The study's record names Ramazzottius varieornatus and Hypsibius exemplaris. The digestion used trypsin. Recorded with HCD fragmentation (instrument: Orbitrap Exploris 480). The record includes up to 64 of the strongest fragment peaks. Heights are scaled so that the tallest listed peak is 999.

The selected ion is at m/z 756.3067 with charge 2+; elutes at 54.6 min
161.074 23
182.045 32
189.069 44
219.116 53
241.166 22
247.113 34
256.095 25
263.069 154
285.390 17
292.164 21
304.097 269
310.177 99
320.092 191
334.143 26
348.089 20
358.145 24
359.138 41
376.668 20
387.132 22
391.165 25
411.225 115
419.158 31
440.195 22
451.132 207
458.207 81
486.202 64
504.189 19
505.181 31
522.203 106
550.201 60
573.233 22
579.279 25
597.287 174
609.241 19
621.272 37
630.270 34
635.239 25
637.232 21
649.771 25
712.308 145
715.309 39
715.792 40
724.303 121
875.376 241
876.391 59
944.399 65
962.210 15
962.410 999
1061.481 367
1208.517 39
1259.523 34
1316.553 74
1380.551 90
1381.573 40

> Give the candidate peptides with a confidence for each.
* MGDM(ox)VSYN(deam)GETYK, probability 0.99

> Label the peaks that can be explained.
962.410 [y8]; 1061.481 [y9]; 304.097 [b3]; 875.376 [y7]; 451.132 [b4]; 320.092 [internal GDM(ox)]; 597.287 [y5]; 263.069 [internal DM(ox)]; 712.308 [y6]; 724.303 [precursor-CH4SO++]; 411.225 [y3]; 522.203 [a5]; 310.177 [y2]; 1380.551 [y12]; 944.399 [y8-H2O]; 486.202 [b5-CH4SO]; 550.201 [b5]; 219.116 [internal M(ox)V-CO]; 189.069 [b2]; 1208.517 [y10]; 247.113 [internal M(ox)V]; 419.158 [internal GDM(ox)V]; 334.143 [internal M(ox)VS]; 579.279 [y5-H2O]; 161.074 [a2]; 573.233 [b6-CH4SO]; 387.132 [b4-CH4SO]; 292.164 [y2-H2O]; 637.232 [b6]; 609.241 [a6]